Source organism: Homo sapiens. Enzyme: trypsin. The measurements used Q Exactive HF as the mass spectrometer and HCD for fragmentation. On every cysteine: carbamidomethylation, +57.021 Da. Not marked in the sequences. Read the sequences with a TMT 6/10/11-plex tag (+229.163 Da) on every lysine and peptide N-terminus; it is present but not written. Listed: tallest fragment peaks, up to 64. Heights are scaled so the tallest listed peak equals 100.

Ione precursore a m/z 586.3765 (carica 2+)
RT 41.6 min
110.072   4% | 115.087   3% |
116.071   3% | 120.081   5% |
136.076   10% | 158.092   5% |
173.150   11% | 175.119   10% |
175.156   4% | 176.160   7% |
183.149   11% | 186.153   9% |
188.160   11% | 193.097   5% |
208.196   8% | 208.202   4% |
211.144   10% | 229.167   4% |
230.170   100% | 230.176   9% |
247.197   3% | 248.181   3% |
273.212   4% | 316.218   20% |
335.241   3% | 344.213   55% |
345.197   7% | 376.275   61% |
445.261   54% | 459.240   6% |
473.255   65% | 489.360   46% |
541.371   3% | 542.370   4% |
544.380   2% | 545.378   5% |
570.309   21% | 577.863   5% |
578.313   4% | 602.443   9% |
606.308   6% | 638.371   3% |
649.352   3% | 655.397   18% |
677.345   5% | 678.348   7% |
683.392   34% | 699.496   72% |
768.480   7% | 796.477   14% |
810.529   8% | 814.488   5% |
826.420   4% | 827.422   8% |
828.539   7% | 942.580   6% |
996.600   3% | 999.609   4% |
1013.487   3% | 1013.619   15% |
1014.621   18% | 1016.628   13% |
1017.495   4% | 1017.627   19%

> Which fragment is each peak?
  376.275 y1 +K
  489.360 y2 +L
  602.443 y3 +L
  699.496 y4 +P
  828.539 y5 +E
  344.213 b2 +GG
  473.255 b3 +E
  570.309 b4 +P
  683.392 b5 +L
  796.477 b6 +L
  810.529 y5-H2O
  316.218 a2
  445.261 a3
  655.397 a5
  768.480 a6
  577.863 precursor-NH3++
  183.149 internal-PL-CO
  211.144 internal-PL
  230.170 whole tag

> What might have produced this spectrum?
GGEPLLK
Conf.: very high
Alternative assignments: none

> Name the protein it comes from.
Neprilysin (MME, P08473), residues 153 to 159.